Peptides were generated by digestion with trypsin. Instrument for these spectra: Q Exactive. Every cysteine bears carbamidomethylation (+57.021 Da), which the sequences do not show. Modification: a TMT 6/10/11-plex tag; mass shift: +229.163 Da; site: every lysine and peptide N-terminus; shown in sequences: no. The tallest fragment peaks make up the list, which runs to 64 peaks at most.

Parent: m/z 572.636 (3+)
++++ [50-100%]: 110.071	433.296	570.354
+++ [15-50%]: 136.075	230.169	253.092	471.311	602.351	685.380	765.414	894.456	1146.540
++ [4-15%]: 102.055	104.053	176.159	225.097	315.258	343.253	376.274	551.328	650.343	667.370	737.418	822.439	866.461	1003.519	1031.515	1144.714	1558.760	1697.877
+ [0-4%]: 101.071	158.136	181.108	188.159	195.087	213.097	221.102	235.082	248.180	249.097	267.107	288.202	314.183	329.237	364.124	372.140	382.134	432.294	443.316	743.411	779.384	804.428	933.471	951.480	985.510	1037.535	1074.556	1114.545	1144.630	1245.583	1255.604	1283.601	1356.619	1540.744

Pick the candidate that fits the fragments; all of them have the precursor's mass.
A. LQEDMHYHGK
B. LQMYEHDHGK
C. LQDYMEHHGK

Candidate B: LQMYEHDHGK. Match counts for b and y ions: 8 for A, 16 for B and 8 for C.

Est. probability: 99%
Peak identities: 101.071 = Imm-Q, 102.055 = Imm-E, 104.053 = Imm-M, 110.071 = Imm-H, 136.075 = Imm-Y, 195.087 = int. HG, 225.097 = int. HD-CO, 230.169 = tag ion, 249.097 = int. EH-H2O, 253.092 = int. HD, 267.107 = int. EH, 315.258 = a1, 343.253 = b1, 364.124 = int. EHD-H2O, 376.274 = y1, 382.134 = int. EHD, 433.296 = y2, 443.316 = a2, 471.311 = b2, 570.354 = y3, 602.351 = b3, 667.370 = y4-H2O, 685.380 = y4, 737.418 = a4, 765.414 = b4, 804.428 = y5-H2O, 822.439 = y5, 866.461 = a5, 894.456 = b5, 933.471 = y6-H2O, 951.480 = y6, 1003.519 = a6, 1031.515 = b6, 1114.545 = y7, 1146.540 = b7, 1245.583 = y8, 1255.604 = a8, 1283.601 = b8, 1356.619 = y9-NH3